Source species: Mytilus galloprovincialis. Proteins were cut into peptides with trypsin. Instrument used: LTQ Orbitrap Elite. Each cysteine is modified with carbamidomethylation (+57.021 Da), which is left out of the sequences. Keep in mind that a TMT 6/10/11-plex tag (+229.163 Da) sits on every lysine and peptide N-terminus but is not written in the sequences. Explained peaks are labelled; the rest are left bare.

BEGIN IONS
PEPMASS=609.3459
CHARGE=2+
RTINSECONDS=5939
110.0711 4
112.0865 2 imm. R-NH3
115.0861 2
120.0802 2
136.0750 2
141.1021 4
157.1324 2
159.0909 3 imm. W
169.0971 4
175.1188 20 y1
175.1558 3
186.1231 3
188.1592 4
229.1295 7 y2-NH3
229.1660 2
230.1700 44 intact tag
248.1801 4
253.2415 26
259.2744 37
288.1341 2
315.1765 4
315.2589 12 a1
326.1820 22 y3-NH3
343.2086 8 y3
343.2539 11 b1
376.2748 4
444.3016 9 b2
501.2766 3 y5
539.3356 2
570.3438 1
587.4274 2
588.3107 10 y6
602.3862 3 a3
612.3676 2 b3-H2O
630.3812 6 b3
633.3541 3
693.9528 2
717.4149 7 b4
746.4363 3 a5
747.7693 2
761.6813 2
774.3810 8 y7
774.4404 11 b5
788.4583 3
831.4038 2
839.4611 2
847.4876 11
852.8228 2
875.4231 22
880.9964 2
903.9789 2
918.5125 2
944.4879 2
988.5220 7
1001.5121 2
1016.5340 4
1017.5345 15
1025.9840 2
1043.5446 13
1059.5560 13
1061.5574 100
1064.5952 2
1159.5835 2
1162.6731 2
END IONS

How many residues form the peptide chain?
A total of 9 residues.

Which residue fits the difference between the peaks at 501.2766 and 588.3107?
Measured gap 87.0341 versus residue mass 87.0320: a match to serine (S).

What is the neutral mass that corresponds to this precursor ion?
Result 1216.677 Da; calc: (m/z − 1.00728) × 2.

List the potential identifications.
LTWSGTPAR, 0.99

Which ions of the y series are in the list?
y1, y3, y5, y6 and y7.

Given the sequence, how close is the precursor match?
Compared with the calculated m/z (609.3456), the error amounts to +0.4 ppm.

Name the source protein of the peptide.
Neuronal alpha-2 acetylcholine receptor subunit (AM593_02449, A0A3R5Q3C2), residues 90 to 98; number of other genes with the same peptide: 1.

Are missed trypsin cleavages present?
There are none.